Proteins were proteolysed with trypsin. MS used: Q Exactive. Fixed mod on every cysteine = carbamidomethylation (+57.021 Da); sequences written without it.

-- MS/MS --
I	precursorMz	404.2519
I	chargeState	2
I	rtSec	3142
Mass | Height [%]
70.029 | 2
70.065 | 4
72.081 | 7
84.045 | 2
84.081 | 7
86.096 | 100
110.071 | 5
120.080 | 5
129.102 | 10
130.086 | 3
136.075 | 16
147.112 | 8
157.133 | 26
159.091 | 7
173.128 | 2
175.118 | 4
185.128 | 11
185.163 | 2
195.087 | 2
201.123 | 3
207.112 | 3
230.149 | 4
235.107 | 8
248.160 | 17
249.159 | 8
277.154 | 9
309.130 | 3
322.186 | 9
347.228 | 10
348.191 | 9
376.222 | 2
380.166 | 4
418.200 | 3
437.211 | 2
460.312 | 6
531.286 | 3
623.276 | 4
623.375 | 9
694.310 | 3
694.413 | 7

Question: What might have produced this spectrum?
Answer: LAYLVTK
Confidence: very high, 99%

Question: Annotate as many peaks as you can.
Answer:
| m/z | ion |
|---|---|
| 86.096 | immonium L/I |
| 157.133 | a2 |
| 248.160 | y2 |
| 136.075 | immonium Y |
| 185.128 | b2 |
| 129.102 | y1-18 |
| 347.228 | y3 |
| 348.191 | b3 |
| 623.375 | y5 |
| 277.154 | internal-YL |
| 249.159 | internal-YL-28 |
| 235.107 | internal-AY |
| 147.112 | y1 |
| 694.413 | y6 |
| 72.081 | immonium V |
| 84.081 | immonium K-17 |
| 460.312 | y4 |
| 230.149 | y2-18 |
| 130.086 | y1-17 |
| 207.112 | internal-AY-28 |
| 201.123 | internal-VT |
| 173.128 | internal-VT-28 |
| 376.222 | internal-YLV |